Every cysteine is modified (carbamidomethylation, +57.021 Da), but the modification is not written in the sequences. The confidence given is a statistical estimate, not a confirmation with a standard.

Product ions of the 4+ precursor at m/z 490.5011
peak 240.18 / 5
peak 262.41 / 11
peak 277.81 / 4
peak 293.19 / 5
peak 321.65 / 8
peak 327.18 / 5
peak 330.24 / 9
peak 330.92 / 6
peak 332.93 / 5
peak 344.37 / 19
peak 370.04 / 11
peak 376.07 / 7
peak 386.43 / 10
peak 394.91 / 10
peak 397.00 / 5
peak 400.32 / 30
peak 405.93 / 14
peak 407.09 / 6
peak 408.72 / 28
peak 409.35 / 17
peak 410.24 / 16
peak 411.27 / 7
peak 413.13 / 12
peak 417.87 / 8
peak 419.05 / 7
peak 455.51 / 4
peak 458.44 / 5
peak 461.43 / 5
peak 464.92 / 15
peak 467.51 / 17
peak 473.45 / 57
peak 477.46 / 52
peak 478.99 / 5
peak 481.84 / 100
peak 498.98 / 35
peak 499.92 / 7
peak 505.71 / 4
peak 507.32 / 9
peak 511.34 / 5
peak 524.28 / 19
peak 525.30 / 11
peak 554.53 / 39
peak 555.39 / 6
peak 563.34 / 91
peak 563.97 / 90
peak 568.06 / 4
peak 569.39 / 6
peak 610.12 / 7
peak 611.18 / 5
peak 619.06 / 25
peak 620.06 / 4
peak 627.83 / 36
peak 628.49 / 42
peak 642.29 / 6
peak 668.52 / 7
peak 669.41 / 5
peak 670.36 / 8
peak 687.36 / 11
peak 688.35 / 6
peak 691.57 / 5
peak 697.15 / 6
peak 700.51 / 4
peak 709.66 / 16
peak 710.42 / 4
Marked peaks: y7++ at 405.93, y8++ +W at 498.98, y9++ +E at 563.34, y10++ +E at 627.83, y11++ +Y at 709.66, b7++ at 417.87, y4-H2O at 507.32, b2-H2O at 240.18, b5-H2O at 524.28, b6-H2O at 687.36, y11+++ or b8-H2O++ at 473.45
Proposed peptide: EKGLNYEEWVEGLKHK, 0.99
Mods: none
Molecular formula: C89H135N23O27
Monoisotopic mass: 1957.9898 Da
Precursor error: -7.4 ppm
Share of listed intensity explained: 29%
Backbone bonds with an ion: 5 of 15
Order not shown by the fragments: E1-N5, V10-K16

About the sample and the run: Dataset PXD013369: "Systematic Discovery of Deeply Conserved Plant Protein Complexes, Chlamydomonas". Taxonomy: Chlamydomonas reinhardtii. Cleaved with trypsin. Low-resolution MS/MS; allow 0.5 m/z on fragment masses.